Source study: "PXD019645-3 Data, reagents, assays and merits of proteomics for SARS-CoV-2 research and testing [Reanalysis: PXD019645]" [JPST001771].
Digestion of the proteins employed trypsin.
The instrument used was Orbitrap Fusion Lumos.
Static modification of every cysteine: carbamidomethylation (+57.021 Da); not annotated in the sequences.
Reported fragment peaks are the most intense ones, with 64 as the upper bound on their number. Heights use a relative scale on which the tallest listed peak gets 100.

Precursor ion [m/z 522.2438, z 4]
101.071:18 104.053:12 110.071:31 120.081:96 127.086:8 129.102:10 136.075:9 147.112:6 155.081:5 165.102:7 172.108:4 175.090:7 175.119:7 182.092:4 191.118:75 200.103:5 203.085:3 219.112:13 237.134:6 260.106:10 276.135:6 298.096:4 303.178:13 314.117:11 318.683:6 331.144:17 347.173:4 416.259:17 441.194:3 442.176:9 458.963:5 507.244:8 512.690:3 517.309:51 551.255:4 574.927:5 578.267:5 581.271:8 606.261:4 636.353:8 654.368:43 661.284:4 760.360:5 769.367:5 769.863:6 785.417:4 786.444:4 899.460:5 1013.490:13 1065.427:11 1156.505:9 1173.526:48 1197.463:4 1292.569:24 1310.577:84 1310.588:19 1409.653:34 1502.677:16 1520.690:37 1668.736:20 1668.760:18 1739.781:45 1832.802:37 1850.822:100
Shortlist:
#1 AFQAMQVHCNNMHTLGAR [0.99]
PTMs: only the fixed ones | Chemical formula: C86H136N30O25S3 | Mass error: +0.3 ppm | Cleavages seen: 15 of 17 | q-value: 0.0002
Peak assignments:
* 101.071 = imm. Q
* 104.053 = imm. M
* 110.071 = imm. H
* 120.081 = imm. F
* 172.108 = int. QA-28
* 175.090 = int. AM-28
* 175.119 = y1
* 191.118 = a2
* 200.103 = int. QA
* 203.085 = int. AM
* 219.112 = b2
* 237.134 = int. VH
* 260.106 = int. MQ
* 276.135 = int. FQ
* 298.096 = int. HC
* 303.178 = y3
* 318.683 = y6-18^2+
* 331.144 = int. QAM
* 347.173 = b3
* 416.259 = y4
* 507.244 = y9^2+
* 517.309 = y5
* 578.267 = y10-18^2+
* 636.353 = y6-18
* 654.368 = y6
* 760.360 = y13-18^2+
* 769.367 = y13^2+
* 769.863 = y13^2+ iso1
* 785.417 = y7
* 899.460 = y8
* 1013.490 = y9
* 1156.505 = y10-17
* 1173.526 = y10
* 1292.569 = y11-18
* 1310.588 = y11
* 1409.653 = y12
* 1520.690 = y13-17
* 1668.760 = y14
* 1739.781 = y15
* 1850.822 = y16-17